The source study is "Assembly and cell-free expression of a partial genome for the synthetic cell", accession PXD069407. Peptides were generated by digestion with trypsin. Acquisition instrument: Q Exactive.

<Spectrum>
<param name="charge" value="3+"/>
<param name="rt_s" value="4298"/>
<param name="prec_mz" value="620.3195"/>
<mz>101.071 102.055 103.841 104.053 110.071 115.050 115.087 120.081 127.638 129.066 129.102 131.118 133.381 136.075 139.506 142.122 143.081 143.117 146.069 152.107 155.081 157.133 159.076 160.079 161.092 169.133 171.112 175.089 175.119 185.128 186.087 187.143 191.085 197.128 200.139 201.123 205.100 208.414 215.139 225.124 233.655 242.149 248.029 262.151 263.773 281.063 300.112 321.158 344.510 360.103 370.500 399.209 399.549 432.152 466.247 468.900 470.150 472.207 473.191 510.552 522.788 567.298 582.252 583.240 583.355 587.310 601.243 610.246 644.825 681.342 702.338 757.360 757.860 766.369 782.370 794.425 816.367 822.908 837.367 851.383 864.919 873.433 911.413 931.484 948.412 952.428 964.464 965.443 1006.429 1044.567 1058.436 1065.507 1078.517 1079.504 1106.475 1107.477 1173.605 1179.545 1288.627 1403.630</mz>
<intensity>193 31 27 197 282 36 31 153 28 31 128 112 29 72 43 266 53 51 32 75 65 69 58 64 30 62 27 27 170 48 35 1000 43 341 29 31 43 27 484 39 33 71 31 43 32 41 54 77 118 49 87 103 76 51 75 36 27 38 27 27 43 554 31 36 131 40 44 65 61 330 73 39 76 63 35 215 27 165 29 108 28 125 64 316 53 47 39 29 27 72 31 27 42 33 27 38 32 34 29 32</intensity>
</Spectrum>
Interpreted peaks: 175.119 is y1+; 262.151 is y2+; 399.209 is y3+; 567.298 is y5+; 681.342 is y6+; 794.425 is y7+; 931.484 is y8+; 466.247 is y8++; 1044.567 is y9+; 522.788 is y9++; 1173.605 is y10+; 587.310 is y10++; 1288.627 is y11+; 644.825 is y11++; 702.338 is y12++; 766.369 is y13++; 822.908 is y14++; 873.433 is y15++; 215.139 is b2+; 757.360 is y13-H2O++; 757.860 is y13-NH3++; 864.919 is y15-NH3++; 197.128 is b2-H2O+; 187.143 is a2+; 242.149 is int LQ; 360.103 is int DDE; 472.207 is int LQDD; 473.191 is int DDEL; 101.071 is imm(Q); 102.055 is imm(E); 110.071 is imm(H)
Likeliest peptide: ITLQDDELHINPAHSR - 0.99
Formula: C79H127N25O27 | Matched intensity: 58% | Protein: Glycerol-3-phosphate acyltransferase (plsB, P0A7A7) | Protein positions: 679-694 | Precursor neutral mass: 1857.937 Da | Order taken from the database: P12-A13